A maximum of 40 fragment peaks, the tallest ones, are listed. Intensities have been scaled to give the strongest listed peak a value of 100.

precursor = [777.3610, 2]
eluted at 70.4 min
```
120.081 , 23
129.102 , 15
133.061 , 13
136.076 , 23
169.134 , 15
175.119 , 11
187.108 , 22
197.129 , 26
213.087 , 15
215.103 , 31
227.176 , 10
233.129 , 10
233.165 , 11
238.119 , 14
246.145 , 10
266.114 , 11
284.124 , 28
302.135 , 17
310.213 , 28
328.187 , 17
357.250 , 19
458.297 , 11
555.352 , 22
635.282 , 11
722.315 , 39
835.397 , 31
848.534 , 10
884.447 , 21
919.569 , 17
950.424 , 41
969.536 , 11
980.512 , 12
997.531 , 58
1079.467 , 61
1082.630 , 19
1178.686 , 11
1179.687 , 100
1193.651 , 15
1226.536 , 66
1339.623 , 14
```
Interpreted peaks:
ion	m/z
immonium F	120.081
y1	175.119
a2	187.108
b2	215.103
b3	328.187
y5	635.282
y6	722.315
y7	835.397
y8	950.424
y9	1079.467
y10	1226.536
y11	1339.623
Assignment: DVLFEDISAMEER [very high]
Modified residues: none; Molecular formula: C66H104N16O25S; Theoretical neutral mass: 1552.7079 Da; Precursor error: -0.3 ppm; Explained intensity: 39%; Backbone bonds with an ion: 8 of 12; Precursor neutral mass: 1552.707 Da; Order taken from the database: D1-V2, A9-E12

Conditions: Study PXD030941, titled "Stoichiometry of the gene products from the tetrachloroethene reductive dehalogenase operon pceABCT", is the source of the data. Protease for the digest: trypsin. Acquisition was done on Orbitrap Exploris 480.